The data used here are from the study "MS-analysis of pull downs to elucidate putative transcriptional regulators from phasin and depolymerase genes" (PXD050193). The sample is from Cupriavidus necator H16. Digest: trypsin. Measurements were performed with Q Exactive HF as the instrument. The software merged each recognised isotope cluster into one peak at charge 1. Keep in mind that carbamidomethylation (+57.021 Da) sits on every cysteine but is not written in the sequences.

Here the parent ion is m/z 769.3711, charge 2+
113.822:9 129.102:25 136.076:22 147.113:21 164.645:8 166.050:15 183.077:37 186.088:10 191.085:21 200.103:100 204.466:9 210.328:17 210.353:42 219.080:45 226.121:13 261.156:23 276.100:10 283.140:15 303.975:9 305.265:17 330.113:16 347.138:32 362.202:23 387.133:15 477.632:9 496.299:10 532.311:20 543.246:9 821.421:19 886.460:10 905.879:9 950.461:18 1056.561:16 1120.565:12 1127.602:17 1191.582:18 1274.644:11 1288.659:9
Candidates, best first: {"AQM(ox)AGLEAM(ox)AGLTNK": "confident, 99%"}
Calculated monoisotopic mass: 1536.7276 Da; Mass error: +0.0 ppm; Matched intensity: 64%; Cleavages seen: 9 of 14; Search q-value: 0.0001; Species: Cupriavidus necator
Identified fragments:
113.822 9 n/a
129.102 25 y1-H2O
136.076 22 n/a
147.113 21 y1
164.645 8 n/a
166.050 15 n/a
183.077 37 b2-NH3
186.088 10 n/a
191.085 21 int. M(ox)A-CO
200.103 100 b2
204.466 9 n/a
210.328 17 n/a
210.353 42 n/a
219.080 45 int. M(ox)A
226.121 13 n/a
261.156 23 y2
276.100 10 int. QM(ox)
283.140 15 b3-CH4SO
303.975 9 n/a
305.265 17 n/a
330.113 16 b3-NH3
347.138 32 b3
362.202 23 y3
387.133 15 n/a
477.632 9 n/a
496.299 10 n/a
532.311 20 y5
543.246 9 n/a
821.421 19 y8
886.460 10 y9-CH4SO
905.879 9 n/a
950.461 18 y9
1056.561 16 n/a
1120.565 12 y11
1127.602 17 y12-CH4SO
1191.582 18 n/a
1274.644 11 y13-CH4SO
1288.659 9 n/a